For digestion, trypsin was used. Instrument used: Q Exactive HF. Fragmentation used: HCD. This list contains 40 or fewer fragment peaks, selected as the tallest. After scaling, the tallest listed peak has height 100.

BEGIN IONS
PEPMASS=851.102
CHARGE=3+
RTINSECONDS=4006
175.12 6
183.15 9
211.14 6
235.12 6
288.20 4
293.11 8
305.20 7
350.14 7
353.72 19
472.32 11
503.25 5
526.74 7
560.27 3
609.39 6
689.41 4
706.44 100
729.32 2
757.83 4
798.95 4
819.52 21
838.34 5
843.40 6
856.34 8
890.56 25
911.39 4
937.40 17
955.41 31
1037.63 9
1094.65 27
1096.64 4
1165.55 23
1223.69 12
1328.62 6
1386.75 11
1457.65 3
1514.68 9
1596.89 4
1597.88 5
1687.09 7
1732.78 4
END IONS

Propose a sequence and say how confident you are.
DSGDGVSHTVPIYEGFALPHAILR (confidence 99%)

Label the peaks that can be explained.
- y1, 175.12
- int PI-CO, 183.15
- int PI, 211.14
- int PH, 235.12
- y2, 288.20
- int YE, 293.11
- y5++, 305.20
- int YEG, 350.14
- y6++, 353.72
- y4, 472.32
- int PIYE, 503.25
- b11++, 526.74
- int PIYEG, 560.27
- y5, 609.39
- y6-NH3, 689.41
- y6, 706.44
- b14++, 729.32
- b15++, 757.83
- y14++, 798.95
- y7, 819.52
- b9-H2O, 838.34
- b9, 856.34
- y8, 890.56
- b10-H2O, 937.40
- b10, 955.41
- y9, 1037.63
- y10, 1094.65
- b12, 1165.55
- y11, 1223.69
- b13, 1328.62
- y12, 1386.75
- b14, 1457.65
- b15, 1514.68
- y14, 1596.89
- b17, 1732.78

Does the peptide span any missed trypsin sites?
None present.

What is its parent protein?
Actin, indirect flight muscle (Act88F, P83967), residues 155 to 178.

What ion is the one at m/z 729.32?
mz=729.32; ion=b14++; description=the first 14 residues (DSGDGVSHTVPIYE), charge 2+

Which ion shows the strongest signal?
m/z 706.44 represents y6, namely the last 6 residues (PHAILR), charge 1+.